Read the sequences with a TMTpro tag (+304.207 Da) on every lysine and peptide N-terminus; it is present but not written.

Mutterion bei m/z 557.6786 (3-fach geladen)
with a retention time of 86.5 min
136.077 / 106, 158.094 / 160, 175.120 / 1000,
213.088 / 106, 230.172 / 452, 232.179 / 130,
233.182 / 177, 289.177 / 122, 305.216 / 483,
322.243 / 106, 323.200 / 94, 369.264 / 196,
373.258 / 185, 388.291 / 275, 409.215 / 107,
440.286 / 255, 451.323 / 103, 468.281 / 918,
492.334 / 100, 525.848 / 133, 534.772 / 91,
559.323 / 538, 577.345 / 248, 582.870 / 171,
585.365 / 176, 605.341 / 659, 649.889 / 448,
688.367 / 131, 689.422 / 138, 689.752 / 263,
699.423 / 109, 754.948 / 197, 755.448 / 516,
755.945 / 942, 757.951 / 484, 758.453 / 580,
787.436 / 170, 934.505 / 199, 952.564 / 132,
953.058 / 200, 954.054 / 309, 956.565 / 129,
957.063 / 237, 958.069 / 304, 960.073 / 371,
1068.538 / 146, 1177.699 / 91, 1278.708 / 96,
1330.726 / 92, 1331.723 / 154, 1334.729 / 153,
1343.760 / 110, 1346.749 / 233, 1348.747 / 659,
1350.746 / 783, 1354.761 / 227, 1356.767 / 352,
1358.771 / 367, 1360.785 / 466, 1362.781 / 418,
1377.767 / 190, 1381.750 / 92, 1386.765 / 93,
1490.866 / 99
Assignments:
  175.120 y1
  373.258 y3
  559.323 y5
  688.367 y6
  787.436 y7
  934.505 y8
  369.264 b1++
  492.334 b3++
  585.365 b5++
  649.889 b6++
  699.423 b7++
  158.094 y1-NH3
  305.216 cleaved tag
Candidates:
1. KFVEGEVVR	very strong
Chemical formula: C64[13C]14H129N15[15N]4O20
Calculated monoisotopic mass: 1670.0012 Da
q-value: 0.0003
Protein: Delta(14)-sterol reductase LBR (Lbr, Q3U9G9)
Residues whose order the peaks leave open: none

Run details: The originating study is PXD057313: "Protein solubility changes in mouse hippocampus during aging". In terms of species, the sample is from Mus musculus. Experimental condition: run type: fraction series; material: hippocampus; fraction: 1. Proteins were cut into peptides with trypsin. Mass spectrometer: Orbitrap Exploris 480. Fragmentation method: HCD.